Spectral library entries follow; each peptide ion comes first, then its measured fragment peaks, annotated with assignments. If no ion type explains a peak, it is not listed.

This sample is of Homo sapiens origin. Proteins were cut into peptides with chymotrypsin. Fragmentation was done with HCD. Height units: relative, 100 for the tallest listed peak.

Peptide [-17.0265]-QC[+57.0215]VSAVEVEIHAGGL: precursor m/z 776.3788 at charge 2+
169.097 : 8 [internal VS-H2O]
187.108 : 6 [internal VS]
189.124 : 7 [y2]
209.104 : 9 [internal HA]
229.119 : 8 [internal VE]
240.135 : 6 [internal VSA-H2O]
244.075 : 7 [a2]
258.145 : 5 [internal VSA]
272.070 : 52 [b2]
343.144 : 19 [a3]
358.162 : 7 [internal EVE]
371.139 : 60 [b3]
380.194 : 7 [internal EIH]
440.161 : 87 [b4-H2O]
451.231 : 6 [internal EIHA]
454.242 : 62 [y5]
458.172 : 30 [b4]
511.198 : 100 [b5-H2O]
529.209 : 35 [b5]
567.326 : 24 [y6]
628.277 : 27 [b6]
678.359 : 8 [y7-H2O]
696.369 : 45 [y7]
757.320 : 11 [b7]
795.438 : 39 [y8]
906.470 : 25 [y9-H2O]
924.481 : 90 [y9]
1023.549 : 58 [y10]
1094.587 : 20 [y11]
1181.618 : 26 [y12]
Probability correct: 99%

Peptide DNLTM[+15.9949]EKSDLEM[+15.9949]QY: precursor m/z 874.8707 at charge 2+
230.078 : 100 [b2]
292.130 : 60 [y2-H2O]
293.114 : 51 [y2-NH3]
310.141 : 41 [y2]
343.162 : 31 [b3]
426.200 : 13 [b4-H2O]
440.150 : 18 [y3-NH3]
444.211 : 24 [b4]
457.177 : 48 [y3]
573.235 : 13 [b5-H2O]
653.270 : 31 [y10^2]
842.875 : 20 [precursor-CH4SO^2]
1029.459 : 13 [y8]
1050.444 : 28 [b9]
1158.502 : 14 [y9]
1163.528 : 32 [b10]
1292.572 : 43 [b11]
1305.538 : 17 [y10]
1342.587 : 13 [y11-CH4SO]
1375.609 : 15 [b12-CH4SO]
1406.584 : 20 [y11]
1439.607 : 18 [b12]
Probability correct: 99%